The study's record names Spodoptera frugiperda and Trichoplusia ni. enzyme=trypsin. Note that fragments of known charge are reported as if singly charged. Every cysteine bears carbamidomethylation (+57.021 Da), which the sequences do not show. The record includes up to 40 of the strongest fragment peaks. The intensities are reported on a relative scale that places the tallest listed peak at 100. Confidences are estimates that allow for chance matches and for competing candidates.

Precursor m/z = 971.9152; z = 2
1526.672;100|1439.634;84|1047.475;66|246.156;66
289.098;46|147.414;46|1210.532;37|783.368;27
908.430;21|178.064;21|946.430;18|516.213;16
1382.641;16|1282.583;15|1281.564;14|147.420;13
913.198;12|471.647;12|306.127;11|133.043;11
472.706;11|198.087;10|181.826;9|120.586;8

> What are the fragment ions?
[(246.156, "y2 +AR"), (783.368, "y7"), (946.430, "y8 +Y"), (1047.475, "y9 +T"), (1210.532, "y10 +Y"), (1281.564, "y11 +A"), (1382.641, "y12 +T"), (1439.634, "y13 +G"), (1526.672, "y14 +S"), (289.098, "b2 +CQ"), (133.043, "a1")]

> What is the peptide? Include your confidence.
1. CQQSGTAYTYFTSSDAR, probability 0.99

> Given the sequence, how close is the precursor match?
Taking 971.9154 as the calculated m/z, the error equals -0.2 ppm.

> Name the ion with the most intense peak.
Peak m/z 1526.672 -> y14: the last 14 residues (SGTAYTYFTSSDAR), charge 1+.

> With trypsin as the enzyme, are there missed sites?
Zero.